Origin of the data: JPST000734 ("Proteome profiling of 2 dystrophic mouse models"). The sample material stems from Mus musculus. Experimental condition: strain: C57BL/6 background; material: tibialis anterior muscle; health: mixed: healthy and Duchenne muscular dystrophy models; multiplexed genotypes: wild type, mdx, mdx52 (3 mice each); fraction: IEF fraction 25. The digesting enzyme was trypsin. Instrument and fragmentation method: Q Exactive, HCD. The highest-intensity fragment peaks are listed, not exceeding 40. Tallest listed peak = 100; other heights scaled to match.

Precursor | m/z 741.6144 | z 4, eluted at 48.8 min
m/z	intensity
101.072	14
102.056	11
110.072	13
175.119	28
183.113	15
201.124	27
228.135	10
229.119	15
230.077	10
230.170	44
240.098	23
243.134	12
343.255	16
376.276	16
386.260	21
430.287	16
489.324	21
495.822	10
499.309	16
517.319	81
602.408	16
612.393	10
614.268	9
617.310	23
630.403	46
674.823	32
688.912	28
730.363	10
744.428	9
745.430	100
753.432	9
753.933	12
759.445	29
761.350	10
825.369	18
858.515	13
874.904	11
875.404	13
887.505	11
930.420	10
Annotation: 175.119 -> y1 +R; 730.363 -> y5; 617.310 -> y9^2; 674.823 -> y10^2 +D; 825.369 -> y13^2 +EGD; 874.904 -> y14^2 +V; 343.255 -> b1 +[TMT6plex]-L; 430.287 -> b2 +S; 517.319 -> b3 +S; 630.403 -> b4 +I; 745.430 -> b5 +D; 858.515 -> b6 +L; 614.268 -> y4-17; 930.420 -> y15-17^2; 499.309 -> b3-18; 612.393 -> b4-18; 489.324 -> a3; 602.408 -> a4; 183.113 -> internal-SI-18; 201.124 -> internal-SI; 228.135 -> internal-LN; 229.119 -> internal-ID; 230.077 -> internal-ND; 101.072 -> imm Q; 102.056 -> imm E; 110.072 -> imm H; 230.170 -> whole tag; 875.404 -> y14^2 13C
Peptide matches:
- [TMT6plex]-LSSIDLNDQVEGDDRAFEVW[Trp->Kynurenin]HER, 85%
Mods: a TMT 6/10/11-plex tag on the N-terminus and oxidation to kynurenine on W20
Precursor mass error: +0.8 ppm
Bonds covered: 12 of 22
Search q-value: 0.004
Protein match: Obscurin (Obscn, A2AAJ9)
Observed mass: 2962.428 Da
Residues the ladder does not order: N7-Q9, E11-D13, R15-E18, V19-E22